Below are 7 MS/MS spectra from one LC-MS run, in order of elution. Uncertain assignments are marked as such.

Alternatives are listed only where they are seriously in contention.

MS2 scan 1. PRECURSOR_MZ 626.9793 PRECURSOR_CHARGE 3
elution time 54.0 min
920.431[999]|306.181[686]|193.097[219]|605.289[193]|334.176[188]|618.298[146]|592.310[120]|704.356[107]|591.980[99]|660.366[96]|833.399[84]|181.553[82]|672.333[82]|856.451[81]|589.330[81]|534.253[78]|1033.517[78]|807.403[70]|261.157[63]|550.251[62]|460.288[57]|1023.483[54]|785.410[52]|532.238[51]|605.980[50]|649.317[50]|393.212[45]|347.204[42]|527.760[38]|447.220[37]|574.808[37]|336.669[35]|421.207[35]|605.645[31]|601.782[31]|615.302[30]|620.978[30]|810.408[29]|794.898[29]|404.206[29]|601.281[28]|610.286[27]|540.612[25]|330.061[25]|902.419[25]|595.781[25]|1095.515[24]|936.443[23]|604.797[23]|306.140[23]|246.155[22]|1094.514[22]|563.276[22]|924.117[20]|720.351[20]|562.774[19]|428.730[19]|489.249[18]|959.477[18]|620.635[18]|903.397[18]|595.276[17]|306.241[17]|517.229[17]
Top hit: K[+57.0215]TQEQLASEM[+15.9949]AELTAR (speculative); else [+57.0215]-KTQEQLASEM[+15.9949]AELTAR (speculative); else KTQE[+57.0215]QLASEM[+15.9949]AELTAR (speculative)
These differ only in where the modification sits.
Annotated peaks (first sequence):
mz,ion
246.16,y2
347.20,y3
460.29,y4
589.33,y5
660.37,y6
807.40,y7
404.21,y7^2+
936.44,y8
1023.48,y9
1094.51,y10
672.33,b5
336.67,b5^2+
785.41,b6
393.21,b6^2+
856.45,b7
428.73,b7^2+
610.29,b10^2+
959.48,y9-CH4SO
527.76,b9-H2O^2+
601.28,b10-H2O^2+
605.65,precursor-CH4SO^3+
620.98,precursor-H2O^3+
601.78,b10-H2O^2+ iso1
605.98,precursor-CH4SO^3+ iso1
1095.52,y10 iso1

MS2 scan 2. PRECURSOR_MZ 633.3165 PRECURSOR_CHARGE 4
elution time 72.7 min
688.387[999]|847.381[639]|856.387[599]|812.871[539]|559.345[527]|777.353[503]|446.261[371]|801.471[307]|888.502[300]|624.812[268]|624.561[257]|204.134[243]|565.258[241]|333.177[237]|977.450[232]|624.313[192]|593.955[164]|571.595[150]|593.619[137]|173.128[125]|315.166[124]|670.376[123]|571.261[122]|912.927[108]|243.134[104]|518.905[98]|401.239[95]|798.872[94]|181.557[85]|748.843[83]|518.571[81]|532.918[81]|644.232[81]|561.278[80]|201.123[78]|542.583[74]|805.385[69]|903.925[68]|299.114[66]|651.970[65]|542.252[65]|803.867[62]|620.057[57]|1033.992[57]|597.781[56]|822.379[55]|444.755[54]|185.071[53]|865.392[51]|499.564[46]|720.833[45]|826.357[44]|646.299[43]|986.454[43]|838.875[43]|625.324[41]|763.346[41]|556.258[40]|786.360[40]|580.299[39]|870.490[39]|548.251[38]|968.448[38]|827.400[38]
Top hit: W[+15.9949]NTEDKVSHVSTGGGASLELLEGK (speculative); else WNTEDKVSH[+15.9949]VSTGGGASLELLEGK (speculative)
These differ only in where the modification sits.
Annotated peaks (first sequence):
mz,ion
204.13,y2
333.18,y3
446.26,y4
559.35,y5
688.39,y6
801.47,y7
401.24,y7^2+
888.50,y8
444.76,y8^2+
786.36,b15^2+
548.25,b16^3+
865.39,b17^2+
986.45,b19^2+
315.17,y3-H2O
670.38,y6-H2O
870.49,y8-H2O
299.11,b2-H2O
644.23,b5-H2O
597.78,b10-H2O^2+
748.84,b14-H2O^2+
777.35,b15-H2O^2+
812.87,b16-H2O^2+
856.39,b17-H2O^2+
912.93,b18-H2O^2+
977.45,b19-H2O^2+
1033.99,b20-H2O^2+
173.13,int(SL-CO)
201.12,int(SL)
243.13,int(LE)

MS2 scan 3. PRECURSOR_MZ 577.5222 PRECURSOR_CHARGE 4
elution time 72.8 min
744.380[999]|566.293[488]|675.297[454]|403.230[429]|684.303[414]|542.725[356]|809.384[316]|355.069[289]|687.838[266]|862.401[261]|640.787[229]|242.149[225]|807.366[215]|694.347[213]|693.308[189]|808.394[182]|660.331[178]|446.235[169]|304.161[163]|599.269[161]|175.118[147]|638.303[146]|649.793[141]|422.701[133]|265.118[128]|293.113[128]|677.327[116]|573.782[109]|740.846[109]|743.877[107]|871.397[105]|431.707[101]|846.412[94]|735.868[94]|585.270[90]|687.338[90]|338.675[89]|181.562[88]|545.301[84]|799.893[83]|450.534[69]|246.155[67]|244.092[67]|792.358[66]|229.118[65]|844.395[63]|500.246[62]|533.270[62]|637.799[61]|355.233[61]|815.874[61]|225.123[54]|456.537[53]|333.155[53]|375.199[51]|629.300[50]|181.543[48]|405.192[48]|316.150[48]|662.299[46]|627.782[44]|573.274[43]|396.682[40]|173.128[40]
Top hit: [+57.0215]-FQSSHHSTDITSLDQYVER (fair)
Annotated peaks:
mz,ion
175.12,y1
304.16,y2
403.23,y3
566.29,y4
694.35,y5
809.38,y6
405.19,y6^2+
333.16,b2
542.73,b9^2+
599.27,b10^2+
649.79,b11^2+
693.31,b12^2+
807.37,b14^2+
871.40,b15^2+
677.33,y5-NH3
338.68,y5-H2O^2+
792.36,y6-NH3
396.68,y6-NH3^2+
640.79,b11-H2O^2+
684.30,b12-H2O^2+
740.85,b13-H2O^2+
229.12,int(DI)
244.09,int(DQ)
316.15,int(SLD)

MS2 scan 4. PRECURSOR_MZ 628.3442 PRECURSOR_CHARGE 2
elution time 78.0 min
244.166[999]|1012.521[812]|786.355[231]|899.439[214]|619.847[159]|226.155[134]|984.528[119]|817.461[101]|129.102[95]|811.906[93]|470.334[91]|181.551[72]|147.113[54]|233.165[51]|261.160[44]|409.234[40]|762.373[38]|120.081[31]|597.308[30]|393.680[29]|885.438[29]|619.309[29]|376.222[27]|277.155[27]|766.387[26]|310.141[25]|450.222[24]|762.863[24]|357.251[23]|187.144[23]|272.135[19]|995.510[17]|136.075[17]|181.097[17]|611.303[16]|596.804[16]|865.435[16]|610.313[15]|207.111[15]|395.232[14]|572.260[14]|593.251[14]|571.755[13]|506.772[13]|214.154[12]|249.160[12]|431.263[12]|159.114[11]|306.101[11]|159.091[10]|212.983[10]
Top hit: RDWNVDLIPK (firm)
Formula: C57H90N16O16
Theoretical neutral mass: 1254.6721 Da
Intensity explained: 72%
Annotated peaks:
mz,ion
147.11,y1
244.17,y2
357.25,y3
470.33,y4
272.14,b2
572.26,b4
786.36,b6
393.68,b6^2+
899.44,b7
450.22,b7^2+
1012.52,b8
129.10,y1-H2O
226.16,y2-H2O
984.53,a8
159.09,imm(W)

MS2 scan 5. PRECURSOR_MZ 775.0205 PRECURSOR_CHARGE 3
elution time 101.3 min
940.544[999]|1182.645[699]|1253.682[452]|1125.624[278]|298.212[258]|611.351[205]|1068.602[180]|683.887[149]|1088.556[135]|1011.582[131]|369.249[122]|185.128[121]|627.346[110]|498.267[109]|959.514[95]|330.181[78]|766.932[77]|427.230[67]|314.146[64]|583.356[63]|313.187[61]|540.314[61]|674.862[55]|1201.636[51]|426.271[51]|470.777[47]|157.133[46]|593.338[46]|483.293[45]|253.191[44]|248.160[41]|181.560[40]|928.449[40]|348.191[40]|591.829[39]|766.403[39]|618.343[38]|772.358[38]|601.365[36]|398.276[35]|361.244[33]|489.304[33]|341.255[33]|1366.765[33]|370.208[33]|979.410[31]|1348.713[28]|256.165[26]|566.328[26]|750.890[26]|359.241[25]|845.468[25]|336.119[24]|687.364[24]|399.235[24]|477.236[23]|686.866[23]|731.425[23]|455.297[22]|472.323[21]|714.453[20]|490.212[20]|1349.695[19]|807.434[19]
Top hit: unassigned

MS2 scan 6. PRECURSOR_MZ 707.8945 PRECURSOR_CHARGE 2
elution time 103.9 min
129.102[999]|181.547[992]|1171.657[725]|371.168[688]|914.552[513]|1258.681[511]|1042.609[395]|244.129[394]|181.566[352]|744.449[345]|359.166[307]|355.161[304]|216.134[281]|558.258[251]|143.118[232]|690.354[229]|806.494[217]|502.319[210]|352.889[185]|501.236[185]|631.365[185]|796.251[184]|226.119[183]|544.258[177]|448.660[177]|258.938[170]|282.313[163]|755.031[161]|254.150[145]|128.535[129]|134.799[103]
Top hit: [+57.0215]-VSEQGLIEILEK (fair)
Annotated peaks:
mz,ion
502.32,y4
631.37,y5
744.45,y6
914.55,y8
1042.61,y9
1171.66,y10
1258.68,y11
244.13,b2
501.24,b4
558.26,b5
226.12,b2-H2O
355.16,b3-H2O
129.10,a1
216.13,a2

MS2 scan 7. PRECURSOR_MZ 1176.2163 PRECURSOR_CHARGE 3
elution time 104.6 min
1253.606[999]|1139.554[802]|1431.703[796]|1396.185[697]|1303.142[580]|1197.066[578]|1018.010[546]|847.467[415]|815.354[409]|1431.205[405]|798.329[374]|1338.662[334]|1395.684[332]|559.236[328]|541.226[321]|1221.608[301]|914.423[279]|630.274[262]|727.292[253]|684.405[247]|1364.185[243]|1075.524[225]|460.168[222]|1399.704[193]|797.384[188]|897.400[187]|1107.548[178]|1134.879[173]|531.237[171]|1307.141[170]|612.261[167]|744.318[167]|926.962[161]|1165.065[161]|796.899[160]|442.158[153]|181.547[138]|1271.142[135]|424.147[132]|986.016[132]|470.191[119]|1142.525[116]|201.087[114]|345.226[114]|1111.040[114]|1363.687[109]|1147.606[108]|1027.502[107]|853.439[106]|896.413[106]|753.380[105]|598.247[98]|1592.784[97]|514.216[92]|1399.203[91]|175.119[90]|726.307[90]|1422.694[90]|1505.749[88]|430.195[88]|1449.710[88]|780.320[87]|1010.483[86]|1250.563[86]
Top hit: AEGSDVANAVLDGADC[+57.0215]IM[+31.9898]LSGETAKGDYPLEAVR (good)
Formula: C146H236N40O57S2
Theoretical neutral mass: 3525.6239 Da
Intensity explained: 42%
Protein match: Pyruvate kinase PKM (Pkm, P52480)
Residues: 343-376
Annotated peaks:
mz,ion
175.12,y1
345.23,y3
684.41,y6
847.47,y7
1147.61,y10
1505.75,y14
753.38,y14^2+
1592.78,y15
796.90,y15^2+
853.44,y16^2+
1250.56,y23^2+
201.09,b2
460.17,b5
559.24,b6
630.27,b7
744.32,b8
815.35,b9
914.42,b10
1027.50,b11
1142.53,b12
1431.70,y13-NH3
442.16,b5-H2O
541.23,b6-H2O
612.26,b7-H2O
726.31,b8-H2O
727.29,b8-NH3
798.33,b9-NH3
896.41,b10-H2O
897.40,b10-NH3
1010.48,b11-NH3
531.24,a6

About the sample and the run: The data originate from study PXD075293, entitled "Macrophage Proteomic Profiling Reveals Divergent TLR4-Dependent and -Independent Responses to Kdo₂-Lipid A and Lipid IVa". The sample material stems from Mus musculus. Urea lysis, TCEP reduction, iodoacetamide alkylation, overnight trypsin digestion, C18 ZipTip desalting; nano-LC C18 50 cm column, 190 min gradient, Orbitrap Fusion Eclipse, positive mode, data-dependent HCD, label-free. The sample: strain: immortalized bone-marrow-derived macrophages (iBMDM); material: cells; genotype: wild type; treatment: Pam3CSK4 priming then transfected Kdo2-lipid A (double stimulation); time: 6 h priming then 24 h transfection. Proteins were subjected to digestion with trypsin. The technique used to fragment the peptides was HCD.